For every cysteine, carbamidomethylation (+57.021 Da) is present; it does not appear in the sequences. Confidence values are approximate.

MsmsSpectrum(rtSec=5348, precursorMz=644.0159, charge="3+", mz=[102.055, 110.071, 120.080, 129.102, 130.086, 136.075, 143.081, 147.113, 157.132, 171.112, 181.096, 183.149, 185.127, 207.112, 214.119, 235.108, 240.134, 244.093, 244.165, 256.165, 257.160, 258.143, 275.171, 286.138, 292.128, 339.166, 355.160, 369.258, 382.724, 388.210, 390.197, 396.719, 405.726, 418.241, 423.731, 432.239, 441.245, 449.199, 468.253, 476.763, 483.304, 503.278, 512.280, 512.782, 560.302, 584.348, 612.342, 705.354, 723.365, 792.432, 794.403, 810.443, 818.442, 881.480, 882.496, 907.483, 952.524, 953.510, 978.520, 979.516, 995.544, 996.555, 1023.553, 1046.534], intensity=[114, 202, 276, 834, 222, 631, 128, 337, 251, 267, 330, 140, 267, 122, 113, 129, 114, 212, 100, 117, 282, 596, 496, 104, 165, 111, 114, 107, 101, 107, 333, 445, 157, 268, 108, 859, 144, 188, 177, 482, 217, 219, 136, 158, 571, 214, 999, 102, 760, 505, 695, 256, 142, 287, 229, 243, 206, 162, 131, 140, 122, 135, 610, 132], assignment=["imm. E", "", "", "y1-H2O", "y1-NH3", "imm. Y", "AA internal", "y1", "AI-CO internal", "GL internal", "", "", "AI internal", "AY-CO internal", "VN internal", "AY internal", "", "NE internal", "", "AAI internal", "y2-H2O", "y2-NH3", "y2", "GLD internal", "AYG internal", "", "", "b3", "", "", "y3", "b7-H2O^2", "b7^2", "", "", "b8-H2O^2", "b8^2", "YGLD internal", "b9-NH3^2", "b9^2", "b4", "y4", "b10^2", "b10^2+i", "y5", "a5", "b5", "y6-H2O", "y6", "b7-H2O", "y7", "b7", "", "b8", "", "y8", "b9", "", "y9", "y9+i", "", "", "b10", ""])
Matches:
#1 RIVNEPTAAAIAYGLDQK (prob. 99%)
Calculated monoisotopic mass: 1929.0320 Da | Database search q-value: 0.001 | Source protein: Endoplasmic reticulum chaperone BIP (DASC09_044940, A0AAV5QRU0) | Location: 212-229 | Observed mass: 1929.026 Da | Stretches of unproven order: R1-V3, P6-T7

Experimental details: Species: Saccharomycopsis capsularis. The sample: strain: NRRL Y-17639; genotype: tRNA-Leu(CAG) deletion; material: cells; treatment: sporulation condition; medium: YM agar; time: 24 days at 25 °C. Digestion protease: trypsin. Note that the data were acquired on Q Exactive with HCD fragmentation.